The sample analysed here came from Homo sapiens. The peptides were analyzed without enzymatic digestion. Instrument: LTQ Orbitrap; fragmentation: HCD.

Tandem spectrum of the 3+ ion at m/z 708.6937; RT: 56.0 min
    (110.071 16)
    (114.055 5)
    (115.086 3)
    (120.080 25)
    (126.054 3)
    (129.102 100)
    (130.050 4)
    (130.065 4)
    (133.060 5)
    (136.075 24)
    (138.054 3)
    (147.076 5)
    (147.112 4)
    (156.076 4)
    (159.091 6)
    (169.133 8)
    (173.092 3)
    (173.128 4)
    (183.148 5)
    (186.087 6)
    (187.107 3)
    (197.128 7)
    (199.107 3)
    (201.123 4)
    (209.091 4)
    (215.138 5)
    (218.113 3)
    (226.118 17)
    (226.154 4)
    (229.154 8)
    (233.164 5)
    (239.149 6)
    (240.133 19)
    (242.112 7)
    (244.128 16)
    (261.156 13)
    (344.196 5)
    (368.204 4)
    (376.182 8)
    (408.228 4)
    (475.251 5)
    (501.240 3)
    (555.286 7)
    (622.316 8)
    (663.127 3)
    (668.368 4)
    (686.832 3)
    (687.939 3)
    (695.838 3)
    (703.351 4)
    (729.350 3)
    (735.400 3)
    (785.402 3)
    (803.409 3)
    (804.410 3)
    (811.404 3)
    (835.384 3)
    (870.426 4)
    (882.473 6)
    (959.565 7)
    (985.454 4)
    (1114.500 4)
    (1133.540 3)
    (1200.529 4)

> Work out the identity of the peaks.
120.080 immonium F | 244.128 y2-NH3 | 261.156 y2 | 376.182 y3 | 622.316 y5 | 242.112 b2 | 555.286 b5 | 882.473 y7 | 114.055 b1 | 133.060 y1 | 475.251 y4 | 985.454 b9 | 870.426 b8 | 408.228 int(FLF) | 668.368 b6 | 368.204 y6 2+ | 1114.500 b10 | 785.402 y13 2+ | 735.400 y6

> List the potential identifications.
{"[Acetyl]-AQKGQLSDDEKFLFVDKN": "99%"}

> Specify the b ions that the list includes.
b1, b2, b5, b6, b8, b9 and b10.

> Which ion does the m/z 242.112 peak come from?
The signal at m/z 242.112 corresponds to b2, namely the first 2 residues (AQ), charge 1+.

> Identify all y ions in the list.
y1, y2, y3, y4, y5, y6, y7 and y13.

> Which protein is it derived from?
Myosin-11 (MYH11, P35749), residues 2 to 19.